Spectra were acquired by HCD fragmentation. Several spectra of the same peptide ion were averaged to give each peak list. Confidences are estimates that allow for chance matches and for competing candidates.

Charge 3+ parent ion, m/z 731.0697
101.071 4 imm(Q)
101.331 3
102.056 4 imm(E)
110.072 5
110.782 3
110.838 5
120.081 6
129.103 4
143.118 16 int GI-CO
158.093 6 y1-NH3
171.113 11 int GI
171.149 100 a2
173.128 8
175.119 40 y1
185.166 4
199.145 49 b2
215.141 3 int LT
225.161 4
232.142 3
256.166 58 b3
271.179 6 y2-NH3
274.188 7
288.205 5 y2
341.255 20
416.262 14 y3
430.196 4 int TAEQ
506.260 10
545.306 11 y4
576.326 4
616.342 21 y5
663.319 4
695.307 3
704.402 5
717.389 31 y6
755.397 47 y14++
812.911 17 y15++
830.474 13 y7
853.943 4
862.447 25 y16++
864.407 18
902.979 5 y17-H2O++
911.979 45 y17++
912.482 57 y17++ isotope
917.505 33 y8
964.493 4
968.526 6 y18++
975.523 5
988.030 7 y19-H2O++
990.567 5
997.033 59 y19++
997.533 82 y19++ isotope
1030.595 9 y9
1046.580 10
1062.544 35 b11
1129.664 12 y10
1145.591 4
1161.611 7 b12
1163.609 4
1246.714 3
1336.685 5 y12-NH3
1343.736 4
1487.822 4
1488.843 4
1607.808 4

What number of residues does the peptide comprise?
21 residues long.

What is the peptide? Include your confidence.
VVGIVVDGVSDVLSLTAEQIR with a sodium ion in place of a proton (+21.982 Da); the site is not settled [confident, 99%]

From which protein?
Chemotaxis protein CheW (cheW, P0A964), residues 97 to 117.

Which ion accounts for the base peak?
The m/z 171.149 peak is a2, meaning the first 2 residues (VV), charge 1+, minus CO.

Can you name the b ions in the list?
b2, b3, b11 and b12.

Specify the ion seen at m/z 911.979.
m/z 911.979 is due to y17++, that is, the last 17 residues (VVDGVSDVLSLTAEQIR), charge 2+.